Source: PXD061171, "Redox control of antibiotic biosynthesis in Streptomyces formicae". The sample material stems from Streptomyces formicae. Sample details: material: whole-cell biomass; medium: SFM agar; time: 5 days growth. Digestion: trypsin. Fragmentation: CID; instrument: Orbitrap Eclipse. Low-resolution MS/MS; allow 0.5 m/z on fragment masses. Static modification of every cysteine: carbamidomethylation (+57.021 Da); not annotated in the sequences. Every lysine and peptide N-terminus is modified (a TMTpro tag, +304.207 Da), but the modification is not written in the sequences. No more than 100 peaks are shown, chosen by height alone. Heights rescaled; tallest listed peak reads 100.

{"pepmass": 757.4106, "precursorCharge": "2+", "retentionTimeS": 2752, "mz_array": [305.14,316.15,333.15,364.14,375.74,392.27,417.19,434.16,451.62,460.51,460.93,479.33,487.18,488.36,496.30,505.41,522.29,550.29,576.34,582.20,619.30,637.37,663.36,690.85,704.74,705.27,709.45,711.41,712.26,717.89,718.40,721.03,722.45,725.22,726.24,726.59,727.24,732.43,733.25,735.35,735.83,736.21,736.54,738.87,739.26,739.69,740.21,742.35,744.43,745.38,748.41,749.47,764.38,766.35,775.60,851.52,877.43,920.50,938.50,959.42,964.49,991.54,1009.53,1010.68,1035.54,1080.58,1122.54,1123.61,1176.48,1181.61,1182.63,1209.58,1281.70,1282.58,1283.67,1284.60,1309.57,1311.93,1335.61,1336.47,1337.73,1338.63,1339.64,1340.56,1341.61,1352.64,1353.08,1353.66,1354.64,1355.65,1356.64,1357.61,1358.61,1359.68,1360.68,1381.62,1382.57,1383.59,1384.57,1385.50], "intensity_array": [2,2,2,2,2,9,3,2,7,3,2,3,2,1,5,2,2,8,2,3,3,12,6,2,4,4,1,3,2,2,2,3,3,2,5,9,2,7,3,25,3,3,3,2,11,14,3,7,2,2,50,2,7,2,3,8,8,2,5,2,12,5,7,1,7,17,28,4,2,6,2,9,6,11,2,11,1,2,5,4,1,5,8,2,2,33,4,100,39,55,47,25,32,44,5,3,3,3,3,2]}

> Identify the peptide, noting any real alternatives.
- SSASLTSAATGTR: almost certain

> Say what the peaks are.
333.15 (y3) | 392.27 (b1) | 417.19 (y4-17) | 479.33 (b2) | 522.29 (a3) | 550.29 (b3) | 576.34 (y6) | 619.30 (b4-18) | 637.37 (b4) | 663.36 (y7) | 722.45 (a5) | 732.43 (b5-18) | 733.25 (b5-18 13C) | 748.41 (precursor-18^2) | 764.38 (y8) | 851.52 (b6) | 877.43 (y9) | 938.50 (b7) | 964.49 (y10) | 991.54 (b8-18) | 1009.53 (b8) | 1010.68 (b8 13C) | 1035.54 (y11) | 1080.58 (b9) | 1122.54 (y12) | 1123.61 (y12 13C) | 1181.61 (b10) | 1182.63 (b10 13C) | 1339.64 (b12) | 1340.56 (b12 13C)

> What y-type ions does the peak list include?
y3, y6, y7, y8, y9, y10, y11 and y12.

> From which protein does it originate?
Diacylglycerol O-acyltransferase (KY5_7376, A0A291QLP0), residues 185 to 197.

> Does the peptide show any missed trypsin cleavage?
None.